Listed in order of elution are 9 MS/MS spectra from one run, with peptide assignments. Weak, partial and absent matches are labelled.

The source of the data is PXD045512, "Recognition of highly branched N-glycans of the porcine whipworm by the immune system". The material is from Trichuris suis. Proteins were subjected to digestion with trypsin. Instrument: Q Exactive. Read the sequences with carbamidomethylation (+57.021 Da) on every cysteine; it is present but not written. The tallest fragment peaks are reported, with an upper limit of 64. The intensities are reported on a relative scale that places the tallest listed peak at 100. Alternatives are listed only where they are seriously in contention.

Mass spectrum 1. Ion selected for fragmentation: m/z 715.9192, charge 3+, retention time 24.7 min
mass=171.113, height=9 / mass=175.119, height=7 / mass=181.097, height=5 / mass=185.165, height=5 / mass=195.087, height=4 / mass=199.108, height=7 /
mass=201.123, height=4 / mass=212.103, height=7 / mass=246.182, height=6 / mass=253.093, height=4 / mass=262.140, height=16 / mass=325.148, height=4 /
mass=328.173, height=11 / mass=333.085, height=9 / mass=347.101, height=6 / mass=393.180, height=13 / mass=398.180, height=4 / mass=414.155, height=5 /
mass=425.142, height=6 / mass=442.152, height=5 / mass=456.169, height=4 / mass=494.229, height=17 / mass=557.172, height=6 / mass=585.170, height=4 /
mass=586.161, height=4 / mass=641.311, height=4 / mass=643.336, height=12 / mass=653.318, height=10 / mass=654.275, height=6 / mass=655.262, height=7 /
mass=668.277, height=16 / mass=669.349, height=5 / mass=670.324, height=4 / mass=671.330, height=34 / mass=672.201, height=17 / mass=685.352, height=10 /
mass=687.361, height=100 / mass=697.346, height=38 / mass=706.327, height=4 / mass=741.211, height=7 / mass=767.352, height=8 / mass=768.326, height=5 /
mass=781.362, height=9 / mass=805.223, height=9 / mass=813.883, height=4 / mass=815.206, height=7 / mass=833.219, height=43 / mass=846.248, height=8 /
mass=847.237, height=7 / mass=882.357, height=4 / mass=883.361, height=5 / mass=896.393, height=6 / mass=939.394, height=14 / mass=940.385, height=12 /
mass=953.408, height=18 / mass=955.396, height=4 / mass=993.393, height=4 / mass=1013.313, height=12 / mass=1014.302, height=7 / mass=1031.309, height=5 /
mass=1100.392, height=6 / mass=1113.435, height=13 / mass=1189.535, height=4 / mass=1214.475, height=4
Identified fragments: [(262.140, "y2"), (393.180, "y3"), (494.229, "y4"), (767.352, "y6"), (882.357, "y7"), (939.394, "y8"), (442.152, "b4"), (557.172, "b5"), (672.201, "b6"), (414.155, "a4"), (883.361, "y7 iso1")]
Putative IDs:
* SCGHDDCP(ox)TCGDICTMDK with an M+1 precursor, possible

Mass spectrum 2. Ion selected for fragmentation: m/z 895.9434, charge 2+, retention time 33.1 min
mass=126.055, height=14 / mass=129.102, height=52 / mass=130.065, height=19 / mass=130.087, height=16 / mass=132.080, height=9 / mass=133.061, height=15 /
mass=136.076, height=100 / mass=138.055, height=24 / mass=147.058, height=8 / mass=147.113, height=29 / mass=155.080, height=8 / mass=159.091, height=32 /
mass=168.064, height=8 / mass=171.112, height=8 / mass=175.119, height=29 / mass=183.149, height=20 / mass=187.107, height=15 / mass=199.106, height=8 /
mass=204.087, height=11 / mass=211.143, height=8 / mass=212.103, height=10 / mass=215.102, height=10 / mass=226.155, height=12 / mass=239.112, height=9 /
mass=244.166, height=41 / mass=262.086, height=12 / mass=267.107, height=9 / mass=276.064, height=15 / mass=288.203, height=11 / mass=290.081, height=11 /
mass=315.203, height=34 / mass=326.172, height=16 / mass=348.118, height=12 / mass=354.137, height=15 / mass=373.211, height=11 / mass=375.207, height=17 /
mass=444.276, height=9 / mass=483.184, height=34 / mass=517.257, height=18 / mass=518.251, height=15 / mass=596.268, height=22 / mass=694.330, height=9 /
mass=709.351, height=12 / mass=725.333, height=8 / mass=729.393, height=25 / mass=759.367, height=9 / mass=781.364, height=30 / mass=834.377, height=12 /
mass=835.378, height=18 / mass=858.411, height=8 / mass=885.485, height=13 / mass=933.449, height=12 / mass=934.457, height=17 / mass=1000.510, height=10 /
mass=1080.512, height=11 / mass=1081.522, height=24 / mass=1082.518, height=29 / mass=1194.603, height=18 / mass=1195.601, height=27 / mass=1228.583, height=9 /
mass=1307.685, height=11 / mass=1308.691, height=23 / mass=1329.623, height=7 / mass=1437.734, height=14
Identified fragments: [(175.119, "y1"), (517.257, "y4"), (834.377, "y7"), (933.449, "y8"), (1080.512, "y9"), (354.137, "b3"), (483.184, "b4"), (596.268, "b5"), (709.351, "b6"), (835.378, "y7 iso1"), (934.457, "y8 iso1"), (1081.522, "y9 iso1"), (1082.518, "y9 iso2")]
Putative IDs:
* DTHELLFVSTEPMNR with an M+2 precursor, probable

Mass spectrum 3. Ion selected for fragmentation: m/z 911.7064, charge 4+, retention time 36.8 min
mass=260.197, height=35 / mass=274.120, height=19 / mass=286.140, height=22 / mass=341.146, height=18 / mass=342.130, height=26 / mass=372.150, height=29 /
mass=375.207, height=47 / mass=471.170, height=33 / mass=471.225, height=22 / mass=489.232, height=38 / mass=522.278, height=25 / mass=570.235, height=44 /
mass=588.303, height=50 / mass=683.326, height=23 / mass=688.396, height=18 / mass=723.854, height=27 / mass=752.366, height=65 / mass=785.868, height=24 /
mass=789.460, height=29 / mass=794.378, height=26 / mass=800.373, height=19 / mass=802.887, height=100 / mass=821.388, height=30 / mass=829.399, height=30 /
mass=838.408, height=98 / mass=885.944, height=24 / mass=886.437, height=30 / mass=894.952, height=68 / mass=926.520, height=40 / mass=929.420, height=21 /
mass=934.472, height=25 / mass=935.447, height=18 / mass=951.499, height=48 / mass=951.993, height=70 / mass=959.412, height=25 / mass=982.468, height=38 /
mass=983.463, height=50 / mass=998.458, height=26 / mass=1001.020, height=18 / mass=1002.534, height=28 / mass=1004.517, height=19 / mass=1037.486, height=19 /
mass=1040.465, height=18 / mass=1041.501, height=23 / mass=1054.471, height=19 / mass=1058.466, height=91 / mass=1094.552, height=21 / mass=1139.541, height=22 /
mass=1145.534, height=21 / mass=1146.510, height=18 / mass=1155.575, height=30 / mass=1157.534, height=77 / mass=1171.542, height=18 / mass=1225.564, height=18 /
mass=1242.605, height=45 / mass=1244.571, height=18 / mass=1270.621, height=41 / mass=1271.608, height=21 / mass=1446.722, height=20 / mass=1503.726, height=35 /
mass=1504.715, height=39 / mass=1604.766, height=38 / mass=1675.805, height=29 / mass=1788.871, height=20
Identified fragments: [(260.197, "y2"), (688.396, "y6"), (789.460, "y7"), (926.520, "y8"), (1155.575, "y10"), (1242.605, "y11"), (1446.722, "y13"), (723.854, "y13^2"), (1503.726, "y14"), (752.366, "y14^2"), (1604.766, "y15"), (802.887, "y15^2"), (1675.805, "y16"), (838.408, "y16^2"), (1788.871, "y17"), (894.952, "y17^2"), (951.499, "y18^2"), (1001.020, "y19^2"), (588.303, "b6"), (800.373, "b8"), (929.420, "b9"), (1058.466, "b10"), (1157.534, "b11"), (1270.621, "b12"), (785.868, "b15^2"), (821.388, "b16^2"), (1225.564, "y11-NH3"), (794.378, "y15-NH3^2"), (829.399, "y16-H2O^2"), (885.944, "y17-H2O^2"), (886.437, "y17-NH3^2"), (286.140, "b6-NH3^2"), (1040.465, "b10-H2O"), (1139.541, "b11-H2O"), (342.130, "int(PDE)"), (372.150, "int(NADA)"), (471.170, "int(PDEE)"), (683.326, "int(PDEEVI)"), (951.993, "y18^2 iso1")]
Putative IDs:
* VKSDSAPDEEVINADAVILATGGFSNDHTNNSLLK with an M+2 precursor, confident

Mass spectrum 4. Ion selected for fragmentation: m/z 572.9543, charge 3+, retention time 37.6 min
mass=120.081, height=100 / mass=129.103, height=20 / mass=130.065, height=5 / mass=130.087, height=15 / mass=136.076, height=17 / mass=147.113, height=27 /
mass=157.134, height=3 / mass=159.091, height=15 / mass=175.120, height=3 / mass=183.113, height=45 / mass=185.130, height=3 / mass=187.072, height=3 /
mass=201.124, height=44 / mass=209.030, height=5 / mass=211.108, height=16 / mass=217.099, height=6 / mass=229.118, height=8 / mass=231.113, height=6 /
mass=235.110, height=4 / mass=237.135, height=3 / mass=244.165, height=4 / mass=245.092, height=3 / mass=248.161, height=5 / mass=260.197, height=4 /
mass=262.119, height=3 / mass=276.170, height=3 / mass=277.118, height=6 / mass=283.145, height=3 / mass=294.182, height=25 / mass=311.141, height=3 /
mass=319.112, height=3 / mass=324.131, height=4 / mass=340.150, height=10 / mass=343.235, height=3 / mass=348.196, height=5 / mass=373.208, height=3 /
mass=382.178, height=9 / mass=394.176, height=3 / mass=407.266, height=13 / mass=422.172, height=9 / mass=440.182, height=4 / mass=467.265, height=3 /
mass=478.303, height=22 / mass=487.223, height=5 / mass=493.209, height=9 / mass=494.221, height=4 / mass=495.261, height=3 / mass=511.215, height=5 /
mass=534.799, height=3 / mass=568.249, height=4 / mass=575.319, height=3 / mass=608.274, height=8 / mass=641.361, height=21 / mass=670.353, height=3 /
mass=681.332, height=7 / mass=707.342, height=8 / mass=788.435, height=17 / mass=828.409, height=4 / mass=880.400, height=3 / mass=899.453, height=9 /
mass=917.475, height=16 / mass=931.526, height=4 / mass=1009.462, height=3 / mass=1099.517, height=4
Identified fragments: [(147.113, "y1"), (260.197, "y2"), (575.319, "y4"), (262.119, "b2"), (129.103, "y1-H2O"), (130.087, "y1-NH3"), (245.092, "b2-NH3"), (120.081, "imm F"), (159.091, "imm W")]
Putative IDs:
* FNDAEAHEILEWIK with an M+2 precursor, possible

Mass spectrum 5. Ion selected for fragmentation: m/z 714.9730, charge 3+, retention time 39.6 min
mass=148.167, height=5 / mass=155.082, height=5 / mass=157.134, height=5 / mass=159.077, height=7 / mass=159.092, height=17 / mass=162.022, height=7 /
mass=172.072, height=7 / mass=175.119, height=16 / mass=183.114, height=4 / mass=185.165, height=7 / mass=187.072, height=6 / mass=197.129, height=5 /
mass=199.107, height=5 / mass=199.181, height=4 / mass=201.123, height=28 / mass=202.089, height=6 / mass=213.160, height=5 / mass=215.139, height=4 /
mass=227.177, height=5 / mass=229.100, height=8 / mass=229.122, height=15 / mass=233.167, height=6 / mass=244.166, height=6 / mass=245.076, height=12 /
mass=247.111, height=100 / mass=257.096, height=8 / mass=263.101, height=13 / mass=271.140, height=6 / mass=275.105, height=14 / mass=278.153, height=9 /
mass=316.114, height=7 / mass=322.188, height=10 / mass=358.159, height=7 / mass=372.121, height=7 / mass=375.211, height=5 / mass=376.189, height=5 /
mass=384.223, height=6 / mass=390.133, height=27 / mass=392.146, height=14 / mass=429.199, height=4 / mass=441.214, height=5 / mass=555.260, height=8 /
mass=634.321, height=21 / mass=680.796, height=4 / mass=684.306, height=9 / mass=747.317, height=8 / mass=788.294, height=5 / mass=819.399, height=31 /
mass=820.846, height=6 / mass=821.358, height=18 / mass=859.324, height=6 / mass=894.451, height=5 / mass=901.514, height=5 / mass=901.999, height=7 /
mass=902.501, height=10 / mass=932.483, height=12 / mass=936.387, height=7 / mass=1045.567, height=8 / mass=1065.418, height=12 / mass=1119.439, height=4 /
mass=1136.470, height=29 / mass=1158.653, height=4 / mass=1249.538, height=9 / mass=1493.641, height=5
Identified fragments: [(278.153, "y2"), (441.214, "y3"), (555.260, "y4"), (684.306, "y5"), (821.358, "y6"), (936.387, "y7"), (1065.418, "y8"), (1136.470, "y9"), (1249.538, "y10"), (1493.641, "y12"), (747.317, "y12^2"), (820.846, "y13^2"), (1119.439, "y9-NH3"), (680.796, "y11-H2O^2")]
Putative IDs:
* CLDLFDELAEDHENYMK with an M+1 precursor, confident

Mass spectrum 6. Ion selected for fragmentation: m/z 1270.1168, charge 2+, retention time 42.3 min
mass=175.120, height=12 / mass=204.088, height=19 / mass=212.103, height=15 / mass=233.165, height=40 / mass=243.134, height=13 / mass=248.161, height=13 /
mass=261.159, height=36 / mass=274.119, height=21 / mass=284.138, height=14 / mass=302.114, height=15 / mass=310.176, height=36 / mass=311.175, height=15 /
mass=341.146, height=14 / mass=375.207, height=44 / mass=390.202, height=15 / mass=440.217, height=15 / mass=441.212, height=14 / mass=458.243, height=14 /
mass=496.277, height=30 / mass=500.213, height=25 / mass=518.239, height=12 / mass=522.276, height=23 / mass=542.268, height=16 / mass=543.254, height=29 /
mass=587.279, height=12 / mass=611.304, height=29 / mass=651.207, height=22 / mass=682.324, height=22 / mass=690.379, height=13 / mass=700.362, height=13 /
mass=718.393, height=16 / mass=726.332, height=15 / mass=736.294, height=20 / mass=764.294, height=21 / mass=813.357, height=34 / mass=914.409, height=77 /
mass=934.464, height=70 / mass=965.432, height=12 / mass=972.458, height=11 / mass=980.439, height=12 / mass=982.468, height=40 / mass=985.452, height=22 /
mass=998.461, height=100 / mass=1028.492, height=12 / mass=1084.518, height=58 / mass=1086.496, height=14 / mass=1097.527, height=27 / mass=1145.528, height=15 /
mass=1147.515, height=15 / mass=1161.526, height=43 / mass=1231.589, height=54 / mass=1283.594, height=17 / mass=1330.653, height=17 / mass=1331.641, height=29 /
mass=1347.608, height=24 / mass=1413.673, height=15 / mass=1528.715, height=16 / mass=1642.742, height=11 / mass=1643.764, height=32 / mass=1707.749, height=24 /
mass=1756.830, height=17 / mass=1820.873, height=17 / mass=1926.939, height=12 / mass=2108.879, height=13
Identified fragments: [(310.176, "y2"), (496.277, "y4"), (611.304, "y5"), (726.332, "y6"), (813.357, "y7"), (914.409, "y8"), (1084.518, "y10"), (1231.589, "y11"), (1330.653, "y12"), (261.159, "b2"), (390.202, "b3"), (587.279, "b6-H2O"), (700.362, "b7-H2O"), (233.165, "a2")]
Putative IDs:
* FLESAGLIDNM(ox)VFGITSDDSVYK with an M+2 precursor, possible
* FLESAGLIDN(deam)M(ox)VFGITSDDSVYK with an M+1 precursor, unlikely
A deamidated peptide is hard to tell from a heavier isotope of the unmodified one.

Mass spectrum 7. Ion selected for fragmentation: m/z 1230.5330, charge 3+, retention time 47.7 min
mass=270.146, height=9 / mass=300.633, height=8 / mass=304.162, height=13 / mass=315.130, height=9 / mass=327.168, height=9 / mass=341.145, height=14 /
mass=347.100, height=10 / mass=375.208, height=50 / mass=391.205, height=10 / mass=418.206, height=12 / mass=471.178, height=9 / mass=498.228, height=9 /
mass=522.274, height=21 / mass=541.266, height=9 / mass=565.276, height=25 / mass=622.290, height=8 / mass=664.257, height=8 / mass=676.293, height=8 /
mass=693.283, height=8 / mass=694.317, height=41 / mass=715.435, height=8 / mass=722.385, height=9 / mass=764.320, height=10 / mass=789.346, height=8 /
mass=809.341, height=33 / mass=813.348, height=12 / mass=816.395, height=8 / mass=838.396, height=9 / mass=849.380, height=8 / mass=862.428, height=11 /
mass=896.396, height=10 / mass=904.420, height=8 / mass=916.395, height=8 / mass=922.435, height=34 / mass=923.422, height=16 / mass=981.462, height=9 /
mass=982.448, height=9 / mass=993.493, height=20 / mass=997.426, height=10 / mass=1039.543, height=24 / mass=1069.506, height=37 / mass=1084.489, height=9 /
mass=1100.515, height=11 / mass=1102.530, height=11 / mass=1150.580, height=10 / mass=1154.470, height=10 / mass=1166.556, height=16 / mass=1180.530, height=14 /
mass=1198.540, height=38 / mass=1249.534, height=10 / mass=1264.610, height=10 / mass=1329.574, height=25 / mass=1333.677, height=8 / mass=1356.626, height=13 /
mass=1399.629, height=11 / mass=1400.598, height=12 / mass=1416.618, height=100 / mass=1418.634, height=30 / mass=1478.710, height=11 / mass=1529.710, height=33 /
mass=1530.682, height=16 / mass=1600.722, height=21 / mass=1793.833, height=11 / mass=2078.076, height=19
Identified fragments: [(304.162, "y2"), (418.206, "y3"), (565.276, "y4"), (694.317, "y5"), (809.341, "y6"), (922.435, "y7"), (1069.506, "y8"), (1198.540, "y9"), (1329.574, "y10"), (1416.618, "y11"), (1529.710, "y12"), (1600.722, "y13"), (1154.470, "b11"), (676.293, "y5-H2O"), (904.420, "y7-H2O"), (1180.530, "y9-H2O"), (1249.534, "b12-H2O")]
Putative IDs:
* YSGTVDEEGTDIEGFADSSQAISMEFLDEFNER with an M+1 precursor, probable

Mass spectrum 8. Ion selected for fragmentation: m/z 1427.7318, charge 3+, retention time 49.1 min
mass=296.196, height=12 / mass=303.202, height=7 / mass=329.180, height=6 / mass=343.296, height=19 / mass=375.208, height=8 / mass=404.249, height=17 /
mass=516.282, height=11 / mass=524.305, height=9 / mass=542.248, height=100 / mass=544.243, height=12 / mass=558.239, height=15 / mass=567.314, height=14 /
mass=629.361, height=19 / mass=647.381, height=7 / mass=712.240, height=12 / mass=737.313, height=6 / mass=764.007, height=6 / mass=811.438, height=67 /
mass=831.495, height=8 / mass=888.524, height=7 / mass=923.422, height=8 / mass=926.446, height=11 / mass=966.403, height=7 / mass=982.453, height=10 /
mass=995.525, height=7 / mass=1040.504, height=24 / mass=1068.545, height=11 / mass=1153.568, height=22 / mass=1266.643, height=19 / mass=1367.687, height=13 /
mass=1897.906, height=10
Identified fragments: [(303.202, "y3"), (404.249, "y4"), (567.314, "y5"), (811.438, "y7"), (926.446, "y8"), (1040.504, "y9"), (1153.568, "y10"), (1897.906, "y17"), (647.381, "b6"), (831.495, "b8"), (888.524, "b9"), (296.196, "b3-H2O"), (629.361, "b6-H2O"), (524.305, "int(PVVLD)")]
Putative IDs:
* LSLYVALAGVQPSWCLPVVLDVGTENETLLNDPFYTGVK with an M+3 precursor, possible
* LSLYVALAGVQ(deam)PSWCLPVVLDVGTENETLLNDPFYTGVK with an M+2 precursor, unlikely
* LSLYVALAGVQPSWCLPVVLDVGTEN(deam)ETLLNDPFYTGVK with an M+2 precursor, unlikely
A deamidated peptide is hard to tell from a heavier isotope of the unmodified one.

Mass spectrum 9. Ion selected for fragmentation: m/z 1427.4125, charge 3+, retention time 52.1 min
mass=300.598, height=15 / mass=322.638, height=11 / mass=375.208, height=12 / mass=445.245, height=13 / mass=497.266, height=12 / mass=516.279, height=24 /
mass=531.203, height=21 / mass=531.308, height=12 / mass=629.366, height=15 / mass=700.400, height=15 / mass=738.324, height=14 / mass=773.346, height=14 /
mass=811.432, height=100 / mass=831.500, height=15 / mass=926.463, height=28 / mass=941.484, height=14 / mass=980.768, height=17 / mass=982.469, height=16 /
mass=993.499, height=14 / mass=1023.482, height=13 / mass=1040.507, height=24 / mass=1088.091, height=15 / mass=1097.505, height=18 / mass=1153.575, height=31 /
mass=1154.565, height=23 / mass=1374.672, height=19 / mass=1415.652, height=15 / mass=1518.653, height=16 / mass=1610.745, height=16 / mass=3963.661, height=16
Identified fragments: [(811.432, "y7"), (926.463, "y8"), (1040.507, "y9"), (831.500, "b8"), (1023.482, "y9-NH3"), (629.366, "b6-H2O"), (531.203, "int(PSWC)")]
Putative IDs:
* LSLYVALAGVQPSWCLPVVLDVGTENQTLLNDPFYTGVK with an M+3 precursor, possible
* LSLYVALAGVQPSWCLPVVLDVGTEN(deam)QTLLNDPFYTGVK with an M+2 precursor, unlikely
A deamidated peptide is hard to tell from a heavier isotope of the unmodified one.